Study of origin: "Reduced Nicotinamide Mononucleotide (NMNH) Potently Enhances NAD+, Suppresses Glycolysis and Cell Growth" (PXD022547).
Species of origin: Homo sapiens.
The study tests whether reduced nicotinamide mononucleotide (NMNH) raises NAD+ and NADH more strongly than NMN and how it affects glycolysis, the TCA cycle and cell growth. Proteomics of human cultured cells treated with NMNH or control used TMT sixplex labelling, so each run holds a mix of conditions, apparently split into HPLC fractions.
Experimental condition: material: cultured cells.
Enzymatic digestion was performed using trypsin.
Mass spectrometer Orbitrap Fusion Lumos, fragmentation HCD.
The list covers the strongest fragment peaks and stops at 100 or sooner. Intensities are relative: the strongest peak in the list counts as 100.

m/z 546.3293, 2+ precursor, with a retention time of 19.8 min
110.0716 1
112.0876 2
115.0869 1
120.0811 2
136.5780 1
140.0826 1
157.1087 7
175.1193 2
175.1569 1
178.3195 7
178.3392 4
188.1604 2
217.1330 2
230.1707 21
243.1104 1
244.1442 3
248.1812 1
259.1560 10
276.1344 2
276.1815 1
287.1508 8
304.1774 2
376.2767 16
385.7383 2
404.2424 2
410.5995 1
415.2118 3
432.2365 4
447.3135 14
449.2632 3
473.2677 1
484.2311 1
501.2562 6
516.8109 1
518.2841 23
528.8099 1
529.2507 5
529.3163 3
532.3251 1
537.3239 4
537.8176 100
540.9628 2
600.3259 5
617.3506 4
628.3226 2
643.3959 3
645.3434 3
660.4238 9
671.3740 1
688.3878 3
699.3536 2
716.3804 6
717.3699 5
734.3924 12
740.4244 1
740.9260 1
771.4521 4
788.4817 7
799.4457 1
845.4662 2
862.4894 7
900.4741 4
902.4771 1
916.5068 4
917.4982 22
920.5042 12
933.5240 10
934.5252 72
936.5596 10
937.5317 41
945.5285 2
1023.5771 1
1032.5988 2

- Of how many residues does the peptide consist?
  Its length is 7 residues.

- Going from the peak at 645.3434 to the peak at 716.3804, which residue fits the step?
  Taking the difference yields 71.0370, in agreement with alanine (A), residue mass 71.0371.

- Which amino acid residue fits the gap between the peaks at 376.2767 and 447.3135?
  Gap of 71.0368 observed, consistent with residue mass 71.0371 for alanine (A).

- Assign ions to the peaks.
  precursor-NH3++ (537.8176) | whole tag (230.1707) | y1 (376.2767) | y2 (447.3135) | y4 (660.4238) | b2-NH3 (287.1508) | y5 (788.4817) | b6 (716.3804) | b4-NH3 (529.2507) | b3 (432.2365) | precursor-H2O++ (537.3239) | y5-NH3 (771.4521) | a5 (617.3506) | a6 (688.3878) | b3-NH3 (415.2118) | y4-NH3 (643.3959) | b5 (645.3434) | b6-NH3 (699.3536) | a3 (404.2424) | b5-NH3 (628.3226) | F immonium (120.0811) | b2 (304.1774) | R-NH3 immonium (112.0876) | a2 (276.1815)

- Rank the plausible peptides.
  RFQNVAK(tmt), 85%; alternatively none of these, 15%